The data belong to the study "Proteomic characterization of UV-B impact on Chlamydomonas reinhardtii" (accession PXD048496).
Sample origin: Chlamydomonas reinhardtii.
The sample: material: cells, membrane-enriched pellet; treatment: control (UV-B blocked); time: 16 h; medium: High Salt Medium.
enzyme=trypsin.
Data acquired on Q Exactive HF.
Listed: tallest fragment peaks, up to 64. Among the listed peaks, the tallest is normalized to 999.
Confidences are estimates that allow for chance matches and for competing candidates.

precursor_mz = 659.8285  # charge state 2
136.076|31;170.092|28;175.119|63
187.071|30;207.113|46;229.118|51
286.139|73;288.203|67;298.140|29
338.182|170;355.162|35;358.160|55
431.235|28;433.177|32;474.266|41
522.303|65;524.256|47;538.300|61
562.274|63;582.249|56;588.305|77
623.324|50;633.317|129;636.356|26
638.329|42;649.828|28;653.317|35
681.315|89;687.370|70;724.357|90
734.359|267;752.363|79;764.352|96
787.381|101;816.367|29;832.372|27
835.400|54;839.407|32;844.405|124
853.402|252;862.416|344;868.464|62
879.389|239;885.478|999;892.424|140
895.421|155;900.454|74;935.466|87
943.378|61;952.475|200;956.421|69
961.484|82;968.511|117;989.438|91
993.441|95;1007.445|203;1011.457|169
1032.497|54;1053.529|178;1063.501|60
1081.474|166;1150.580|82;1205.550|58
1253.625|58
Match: LDEVQTAMGAQR
Probability: 90%
Mods: none
Intensity explained: 19%
Bond coverage: 9 of 11
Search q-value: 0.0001
Protein: Phosphate acetyltransferase (CHLRE_09g396650v5, A8IZZ9)
Taxon: Chlamydomonas reinhardtii
What each peak is: y1 (175.119) | b2 (229.118) | b3 (358.160) | y4 (431.235) | y5 (562.274) | y6 (633.317) | y7 (734.359) | y8-H2O (844.405) | y8 (862.416) | y9 (961.484) | y11 (1205.550)